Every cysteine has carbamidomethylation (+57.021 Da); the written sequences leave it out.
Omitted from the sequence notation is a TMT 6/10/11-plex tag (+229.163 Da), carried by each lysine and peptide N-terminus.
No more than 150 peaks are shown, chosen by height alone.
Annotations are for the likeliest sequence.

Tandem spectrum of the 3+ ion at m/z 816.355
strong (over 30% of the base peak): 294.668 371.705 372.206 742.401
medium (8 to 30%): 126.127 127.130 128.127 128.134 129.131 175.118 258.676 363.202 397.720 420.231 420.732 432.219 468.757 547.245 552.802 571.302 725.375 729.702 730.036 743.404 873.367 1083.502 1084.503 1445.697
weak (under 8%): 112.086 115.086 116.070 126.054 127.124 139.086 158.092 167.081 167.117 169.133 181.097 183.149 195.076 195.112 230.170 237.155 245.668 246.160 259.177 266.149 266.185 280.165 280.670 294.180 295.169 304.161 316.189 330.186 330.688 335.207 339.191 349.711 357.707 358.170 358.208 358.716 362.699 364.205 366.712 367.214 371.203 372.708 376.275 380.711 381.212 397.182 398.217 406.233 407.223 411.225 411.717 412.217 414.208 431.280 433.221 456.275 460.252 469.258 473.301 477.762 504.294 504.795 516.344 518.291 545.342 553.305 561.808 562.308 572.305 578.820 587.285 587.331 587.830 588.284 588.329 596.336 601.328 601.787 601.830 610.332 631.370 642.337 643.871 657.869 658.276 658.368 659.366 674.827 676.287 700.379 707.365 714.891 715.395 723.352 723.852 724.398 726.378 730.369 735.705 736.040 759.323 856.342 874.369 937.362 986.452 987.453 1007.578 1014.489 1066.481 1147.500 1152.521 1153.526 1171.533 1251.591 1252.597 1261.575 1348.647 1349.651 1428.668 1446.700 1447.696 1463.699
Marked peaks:
y1+ 175.12
y2+ 304.16
y3+ 432.22
y4+ 547.25
y5+ 676.29
y7+ 937.36
y9+ 1147.50
b2+ 473.30
b2++ 237.16
b3+ 588.33
b3++ 294.67
b4+ 659.37
b4++ 330.19
y1-NH3+ 158.09
y3-H2O+ 414.21
y5-H2O+ 658.28
y6-CH4SO+ 759.32
y7-CH4SO+ 873.37
y8-CH4SO+ 986.45
y9-CH4SO+ 1083.50
b2-NH3+ 456.28
b3-NH3+ 571.30
b4-NH3+ 642.34
b5-H3PO4+ 742.40
b5-H3PO4++ 371.71
b6-H3PO4++ 420.23
b7-H3PO4++ 468.76
b8-H3PO4++ 518.29
b9-H3PO4++ 601.79
a4+ 631.37
int. PP-CO 167.12
int. PP 195.11
int. PPV 294.18
imm. R-NH3 112.09
cleaved tag 230.17
reporter 126.13
reporter 127.12
reporter 127.13
reporter 128.13
reporter 128.13
reporter 129.13
b3++ M+1 295.17
b4++ M+1 330.69
b5-H3PO4++ M+1 372.21
b5-H3PO4++ M+2 372.71
b6-H3PO4++ M+1 420.73
y3+ M+1 433.22
b7-H3PO4++ M+1 469.26
b3-NH3+ M+1 572.31
b5-H3PO4+ M+1 743.40
y7-CH4SO+ M+1 874.37
y8-CH4SO+ M+1 987.45
y9-CH4SO+ M+1 1084.50
Rank 1: SRDAT[Phospho]PPVS[Phospho]PINM[Oxidation]EDQER, 0.99
PTMs: phosphorylation on T5, phosphorylation on S9 and oxidation on M13; Monoisotopic mass: 2446.0440 Da; Matched intensity: 60%; Cleavages seen: 10 of 17; Observed mass: 2446.043 Da

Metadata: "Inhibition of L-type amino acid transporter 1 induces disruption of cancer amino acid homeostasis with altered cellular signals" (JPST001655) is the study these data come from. The material is from Homo sapiens. The sample: material: biliary tract cancer cells; strain: KKU-100; time: 15 min; extract: Fe(III)-IMAC phosphopeptide enrichment. Digest: trypsin. The instrument in this experiment was Q Exactive.